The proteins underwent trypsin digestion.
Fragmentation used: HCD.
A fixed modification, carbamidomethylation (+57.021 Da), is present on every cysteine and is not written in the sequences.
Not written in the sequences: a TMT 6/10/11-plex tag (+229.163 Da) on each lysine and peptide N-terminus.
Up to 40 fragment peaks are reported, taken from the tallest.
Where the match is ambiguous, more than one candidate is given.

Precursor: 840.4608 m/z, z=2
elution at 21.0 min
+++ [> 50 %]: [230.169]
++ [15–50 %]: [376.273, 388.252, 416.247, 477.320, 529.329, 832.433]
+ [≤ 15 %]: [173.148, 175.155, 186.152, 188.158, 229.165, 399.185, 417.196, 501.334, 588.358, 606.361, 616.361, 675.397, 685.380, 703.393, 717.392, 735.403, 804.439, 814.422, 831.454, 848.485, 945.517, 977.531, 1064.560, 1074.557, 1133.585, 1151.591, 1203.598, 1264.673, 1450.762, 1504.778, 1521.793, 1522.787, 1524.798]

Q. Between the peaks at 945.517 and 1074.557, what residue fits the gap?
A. Observed difference: 129.040. Matching residue: glutamate (E). Residue mass: 129.043.

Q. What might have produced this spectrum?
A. WLSSEIEETK, high

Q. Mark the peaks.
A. 376.273 [y1]; 477.320 [y2]; 606.361 [y3]; 735.403 [y4]; 848.485 [y5]; 977.531 [y6]; 1064.560 [y7]; 1151.591 [y8]; 1264.673 [y9]; 416.247 [b1]; 529.329 [b2]; 616.361 [b3]; 703.393 [b4]; 832.433 [b5]; 945.517 [b6]; 1074.557 [b7]; 1203.598 [b8]; 717.392 [y4-H2O]; 1133.585 [y8-H2O]; 685.380 [b4-H2O]; 814.422 [b5-H2O]; 388.252 [a1]; 501.334 [a2]; 675.397 [a4]; 804.439 [a5]; 831.454 [precursor-H2O++]; 417.196 [int. LSSE]; 230.169 [intact tag]

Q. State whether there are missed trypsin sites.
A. No, none.

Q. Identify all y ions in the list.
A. y1, y2, y3, y4, y5, y6, y7, y8 and y9.

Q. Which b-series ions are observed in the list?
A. b1, b2, b3, b4, b5, b6, b7 and b8.

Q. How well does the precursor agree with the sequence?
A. Referenced to the computed m/z of 840.4665, the error is -6.7 ppm.